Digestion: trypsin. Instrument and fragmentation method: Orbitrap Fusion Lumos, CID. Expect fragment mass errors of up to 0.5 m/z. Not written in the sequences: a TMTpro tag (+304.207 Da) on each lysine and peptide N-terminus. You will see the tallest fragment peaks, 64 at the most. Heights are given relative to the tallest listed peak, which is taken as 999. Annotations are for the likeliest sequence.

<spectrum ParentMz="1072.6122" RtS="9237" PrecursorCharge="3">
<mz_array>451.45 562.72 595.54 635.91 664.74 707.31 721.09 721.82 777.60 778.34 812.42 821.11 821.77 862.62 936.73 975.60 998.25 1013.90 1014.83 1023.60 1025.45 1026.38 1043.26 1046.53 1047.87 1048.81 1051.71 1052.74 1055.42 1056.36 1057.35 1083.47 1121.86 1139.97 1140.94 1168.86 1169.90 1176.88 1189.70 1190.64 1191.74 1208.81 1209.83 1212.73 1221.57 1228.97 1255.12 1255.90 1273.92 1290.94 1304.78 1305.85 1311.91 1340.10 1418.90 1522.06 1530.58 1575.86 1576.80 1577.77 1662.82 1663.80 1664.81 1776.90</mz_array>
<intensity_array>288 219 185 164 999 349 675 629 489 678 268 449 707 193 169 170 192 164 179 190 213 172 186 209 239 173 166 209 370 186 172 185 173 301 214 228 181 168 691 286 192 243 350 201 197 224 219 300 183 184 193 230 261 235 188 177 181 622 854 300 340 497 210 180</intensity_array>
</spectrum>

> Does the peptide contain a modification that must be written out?
No, none.

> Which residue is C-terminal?
R, arginine.

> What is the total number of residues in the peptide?
Its length is 24 residues.

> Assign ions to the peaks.
862.62 = y7; 975.60 = y8 +L; 1189.70 = y10 +LT; 595.54 = y10^2; 1304.78 = y11 +D; 1575.86 = y14 +PSS; 1662.82 = y15 +S; 562.72 = b5^2; 635.91 = b6^2 +F; 664.74 = b7^2 +G; 721.09 = b8^2 +I; 777.60 = b9^2 +L; 821.11 = b10^2 +S; 1221.57 = b18^2; 1168.86 = b17-18^2; 1255.90 = b19-18^2

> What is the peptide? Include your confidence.
KVSSLFGILSPSSDLTLSSVLWDR
Posterior probability: 0.99

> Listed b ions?
b5, b6, b7, b8, b9, b10 and b18.

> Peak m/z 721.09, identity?
You are looking at b8^2 at m/z 721.09, which corresponds to the first 8 residues (KVSSLFGI), charge 2+.